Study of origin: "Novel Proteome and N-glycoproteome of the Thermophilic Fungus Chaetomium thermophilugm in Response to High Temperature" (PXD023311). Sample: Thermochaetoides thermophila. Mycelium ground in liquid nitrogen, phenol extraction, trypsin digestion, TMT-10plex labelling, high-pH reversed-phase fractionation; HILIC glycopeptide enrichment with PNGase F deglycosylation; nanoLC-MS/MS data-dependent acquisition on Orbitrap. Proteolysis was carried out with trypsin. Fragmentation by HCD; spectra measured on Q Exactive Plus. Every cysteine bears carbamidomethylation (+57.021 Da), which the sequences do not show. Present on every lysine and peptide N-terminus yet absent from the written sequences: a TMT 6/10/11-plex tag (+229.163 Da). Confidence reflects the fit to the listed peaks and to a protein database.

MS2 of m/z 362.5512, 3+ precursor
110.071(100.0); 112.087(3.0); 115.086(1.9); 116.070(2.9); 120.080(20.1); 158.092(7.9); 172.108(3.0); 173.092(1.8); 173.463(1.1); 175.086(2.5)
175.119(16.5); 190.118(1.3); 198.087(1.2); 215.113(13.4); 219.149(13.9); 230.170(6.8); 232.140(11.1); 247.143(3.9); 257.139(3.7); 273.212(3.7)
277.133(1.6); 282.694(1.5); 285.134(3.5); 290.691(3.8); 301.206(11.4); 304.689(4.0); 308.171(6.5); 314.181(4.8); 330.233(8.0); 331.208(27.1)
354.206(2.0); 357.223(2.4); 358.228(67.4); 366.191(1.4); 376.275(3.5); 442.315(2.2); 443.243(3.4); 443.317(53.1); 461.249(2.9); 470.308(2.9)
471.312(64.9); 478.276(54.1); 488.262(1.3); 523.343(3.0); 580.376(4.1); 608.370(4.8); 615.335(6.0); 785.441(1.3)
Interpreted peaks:
175.12 y1 +R
232.14 y2 +G
331.21 y3 +V
478.28 y4 +F
615.34 y5 +H
308.17 y5++
785.44 y7 +GL
301.21 b1 +A
358.23 b2 +G
471.31 b3 +L
608.37 b4 +H
304.69 b4++
158.09 y1-NH3
215.11 y2-NH3
314.18 y3-NH3
461.25 y4-NH3
273.21 a1
330.23 a2
443.32 a3
580.38 a4
219.15 int FV-CO
247.14 int FV
257.14 int HF-CO
285.13 int HF
110.07 imm(H)
112.09 imm(R-NH3)
120.08 imm(F)
230.17 tag ion
Candidate: AGLHFVGR 99%
Modified residues: only the fixed ones
Calculated mass: 1084.6345 Da
Error: -2.5 ppm
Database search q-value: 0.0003
Precursor neutral mass: 1084.632 Da